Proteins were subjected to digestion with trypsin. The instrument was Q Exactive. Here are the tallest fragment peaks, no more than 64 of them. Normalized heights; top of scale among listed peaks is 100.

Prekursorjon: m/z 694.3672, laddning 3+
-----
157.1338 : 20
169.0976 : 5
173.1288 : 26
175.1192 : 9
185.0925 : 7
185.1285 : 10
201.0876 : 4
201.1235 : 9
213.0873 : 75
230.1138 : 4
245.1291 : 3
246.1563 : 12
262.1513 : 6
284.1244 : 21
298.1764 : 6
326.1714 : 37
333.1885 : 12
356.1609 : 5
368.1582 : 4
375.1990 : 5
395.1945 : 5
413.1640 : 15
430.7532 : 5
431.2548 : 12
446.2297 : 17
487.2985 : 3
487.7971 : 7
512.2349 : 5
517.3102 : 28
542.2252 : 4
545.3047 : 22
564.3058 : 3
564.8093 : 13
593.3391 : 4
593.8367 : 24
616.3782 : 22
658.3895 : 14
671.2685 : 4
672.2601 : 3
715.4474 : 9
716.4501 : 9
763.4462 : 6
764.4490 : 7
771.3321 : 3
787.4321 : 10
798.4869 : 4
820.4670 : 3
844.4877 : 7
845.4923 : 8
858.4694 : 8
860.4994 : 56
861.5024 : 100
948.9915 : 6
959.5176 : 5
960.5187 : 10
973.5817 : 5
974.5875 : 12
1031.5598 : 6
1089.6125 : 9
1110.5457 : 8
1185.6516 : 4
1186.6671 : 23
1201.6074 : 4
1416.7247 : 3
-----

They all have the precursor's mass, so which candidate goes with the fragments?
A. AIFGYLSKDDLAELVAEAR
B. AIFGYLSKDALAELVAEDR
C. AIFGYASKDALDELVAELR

The answer is AIFGYLSKDDLAELVAEAR, option A.

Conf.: 99%
Peaks accounted for:
  157.1338 a2
  175.1192 y1
  185.1285 b2
  246.1563 y2
  375.1990 y3
  545.3047 y5
  658.3895 y6
  787.4321 y7
  858.4694 y8
  948.9915 y17++
  1110.5457 b10
  1201.6074 y11
  1416.7247 y13
Looks chimeric with: SLPDLPFVGAITR, 2+, precursor 693.39. Ions: b2 201.1235, b3 298.1764, y5 517.3102, y6 616.3782, y7 763.4462, y8 860.4994, y9 973.5817